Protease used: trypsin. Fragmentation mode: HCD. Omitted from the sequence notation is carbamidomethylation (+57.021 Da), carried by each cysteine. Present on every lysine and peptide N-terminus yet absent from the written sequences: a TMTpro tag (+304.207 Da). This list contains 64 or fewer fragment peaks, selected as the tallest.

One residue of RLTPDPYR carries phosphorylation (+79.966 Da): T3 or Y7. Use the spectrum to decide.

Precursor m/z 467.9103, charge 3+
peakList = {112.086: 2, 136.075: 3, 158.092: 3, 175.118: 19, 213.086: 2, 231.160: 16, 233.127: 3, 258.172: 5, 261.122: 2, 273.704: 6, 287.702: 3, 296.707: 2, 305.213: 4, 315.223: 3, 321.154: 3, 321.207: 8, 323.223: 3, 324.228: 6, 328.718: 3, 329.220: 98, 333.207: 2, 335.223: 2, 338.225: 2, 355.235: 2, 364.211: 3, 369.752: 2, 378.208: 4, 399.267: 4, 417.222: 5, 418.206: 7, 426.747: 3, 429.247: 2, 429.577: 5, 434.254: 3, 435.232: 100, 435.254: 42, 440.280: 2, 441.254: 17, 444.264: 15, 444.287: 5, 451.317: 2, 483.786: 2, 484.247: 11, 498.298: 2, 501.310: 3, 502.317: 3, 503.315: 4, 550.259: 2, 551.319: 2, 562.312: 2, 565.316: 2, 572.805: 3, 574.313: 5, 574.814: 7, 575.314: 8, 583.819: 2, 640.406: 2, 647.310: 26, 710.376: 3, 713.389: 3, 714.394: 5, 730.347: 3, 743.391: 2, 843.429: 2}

The fragment evidence, y(3) at 435.232, b(5)^2 at 484.247 and y(5) at 647.310, agrees with T3 but not with Y7. The site is T3, and the peptide is written RLT[+79.9663]PDPYR.

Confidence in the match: near certain, 99%
Fragment matches:
175.118	y(1)
435.232	y(3)
550.259	y(4)
647.310	y(5)
231.160	b(1)^2
287.702	b(2)^2
378.208	b(3)^2
484.247	b(5)^2
158.092	y(1)-NH3
321.154	y(2)-NH3
417.222	y(3)-H2O
418.206	y(3)-NH3
730.347	y(6)-H3PO4
843.429	y(7)-H3PO4
329.220	b(3)-H3PO4^2
483.786	b(6)-H3PO4^2
565.316	b(7)-H3PO4^2
435.254	prec-H3PO4^3
213.086	internal PD
233.127	internal PY-CO
261.122	internal PY
112.086	imm. R-NH3
136.075	imm. Y
305.213	cleaved tag